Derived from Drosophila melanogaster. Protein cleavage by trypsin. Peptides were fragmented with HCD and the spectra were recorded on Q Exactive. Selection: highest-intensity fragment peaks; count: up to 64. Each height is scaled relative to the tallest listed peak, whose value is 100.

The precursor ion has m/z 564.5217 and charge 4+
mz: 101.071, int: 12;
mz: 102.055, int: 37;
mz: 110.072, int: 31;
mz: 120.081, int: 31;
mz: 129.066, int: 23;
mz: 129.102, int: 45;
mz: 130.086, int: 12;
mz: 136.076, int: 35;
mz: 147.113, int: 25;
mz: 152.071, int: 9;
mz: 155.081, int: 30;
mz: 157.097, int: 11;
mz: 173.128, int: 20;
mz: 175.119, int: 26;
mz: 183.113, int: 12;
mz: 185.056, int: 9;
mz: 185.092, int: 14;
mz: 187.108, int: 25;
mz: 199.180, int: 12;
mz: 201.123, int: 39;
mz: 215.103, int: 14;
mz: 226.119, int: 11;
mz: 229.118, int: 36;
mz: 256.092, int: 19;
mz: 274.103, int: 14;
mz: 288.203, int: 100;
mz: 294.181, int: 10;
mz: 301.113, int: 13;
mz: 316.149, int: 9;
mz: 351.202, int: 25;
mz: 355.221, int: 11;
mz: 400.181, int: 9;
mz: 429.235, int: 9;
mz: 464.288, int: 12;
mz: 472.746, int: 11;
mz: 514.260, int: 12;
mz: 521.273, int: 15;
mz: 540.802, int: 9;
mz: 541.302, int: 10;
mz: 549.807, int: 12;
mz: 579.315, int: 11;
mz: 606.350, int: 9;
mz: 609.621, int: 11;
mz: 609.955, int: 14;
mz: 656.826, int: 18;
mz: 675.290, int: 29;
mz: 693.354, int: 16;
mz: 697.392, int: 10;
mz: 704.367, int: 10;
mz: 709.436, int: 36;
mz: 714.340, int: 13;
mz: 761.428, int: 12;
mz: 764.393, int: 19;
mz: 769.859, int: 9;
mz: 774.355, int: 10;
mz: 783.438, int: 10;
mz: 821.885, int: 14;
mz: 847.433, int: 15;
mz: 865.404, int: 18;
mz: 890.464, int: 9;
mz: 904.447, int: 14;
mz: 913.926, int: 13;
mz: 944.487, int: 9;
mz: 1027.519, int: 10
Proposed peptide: IDVTPSSQDGLDHETEKDLR
Estimated probability: 0.90
Modified residues: none
Molecular formula: C93H151N27O38
Theoretical neutral mass: 2254.0713 Da
Mass error: -6.0 ppm
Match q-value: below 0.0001
Measured neutral mass: 2254.058 Da
Order taken from the database: I1-D2, V3-T4, S7-Q8, G10-D12, E14-D18
What each peak is: 175.119 y1, 288.203 y2, 890.464 y7, 1027.519 y8, 514.260 y8++, 656.826 y11++, 714.340 y12++, 821.885 y14++, 865.404 y15++, 913.926 y16++, 609.621 y16+++, 229.118 b2, 429.235 b4, 769.859 y13-NH3++, 201.123 a2, 301.113 QDG internal, 316.149 DVT internal, 400.181 PSSQ internal, 101.071 imm. Q, 102.055 imm. E, 110.072 imm. H, 609.955 y16+++ iso1